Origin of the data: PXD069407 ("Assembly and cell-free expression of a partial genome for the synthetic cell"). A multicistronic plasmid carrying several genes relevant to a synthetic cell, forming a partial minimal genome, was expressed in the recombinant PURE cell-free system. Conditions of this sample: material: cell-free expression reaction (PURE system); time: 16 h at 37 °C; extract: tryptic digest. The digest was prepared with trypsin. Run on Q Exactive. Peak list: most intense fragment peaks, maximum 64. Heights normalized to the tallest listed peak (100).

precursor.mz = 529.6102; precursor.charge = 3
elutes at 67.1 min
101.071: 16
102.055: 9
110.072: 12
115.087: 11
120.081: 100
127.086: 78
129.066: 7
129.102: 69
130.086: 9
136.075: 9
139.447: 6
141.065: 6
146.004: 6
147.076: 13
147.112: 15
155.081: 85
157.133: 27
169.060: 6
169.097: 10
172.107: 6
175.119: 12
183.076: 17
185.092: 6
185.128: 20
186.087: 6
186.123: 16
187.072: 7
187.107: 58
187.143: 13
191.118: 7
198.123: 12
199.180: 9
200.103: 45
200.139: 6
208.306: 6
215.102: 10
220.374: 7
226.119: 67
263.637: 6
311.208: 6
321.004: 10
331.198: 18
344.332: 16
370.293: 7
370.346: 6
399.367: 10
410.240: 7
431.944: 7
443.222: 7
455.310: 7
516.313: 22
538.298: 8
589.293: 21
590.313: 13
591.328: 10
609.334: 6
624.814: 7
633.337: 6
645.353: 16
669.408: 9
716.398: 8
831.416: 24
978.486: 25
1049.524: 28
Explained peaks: 120.081 is immonium F, 155.081 is b2, 127.086 is a2, 129.102 is y1-H2O, 226.119 is b3, 200.103 is int AQ, 1049.524 is y10, 157.133 is int AI-CO, 978.486 is y9, 831.416 is y8, 516.313 is y5, 589.293 is y11²⁺, 185.128 is int AI, 331.198 is y3, 186.123 is int GK, 101.071 is immonium Q, 645.353 is y6, 147.112 is y1, 198.123 is a3, 169.097 is int PA, 591.328 is b7-H2O, 130.086 is y1-NH3, 102.055 is immonium E, 716.398 is y7, 538.298 is b6, 410.240 is b5, 187.072 is int DA, 624.814 is y12²⁺, 172.107 is int AQ-CO, 185.092 is int PS, 609.334 is b7
Putative peptide: GPAIAQAFDAEGKPSK
Est. probability: 0.99
Modified residues: none | Calculated mass: 1585.8100 Da | Share of listed intensity explained: 70% | Bond coverage: 12 of 15 | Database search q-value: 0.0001 | Source protein: Glycine--tRNA ligase beta subunit (glyS, P67031) | Protein positions: 74-89 | Neutral mass: 1585.809 Da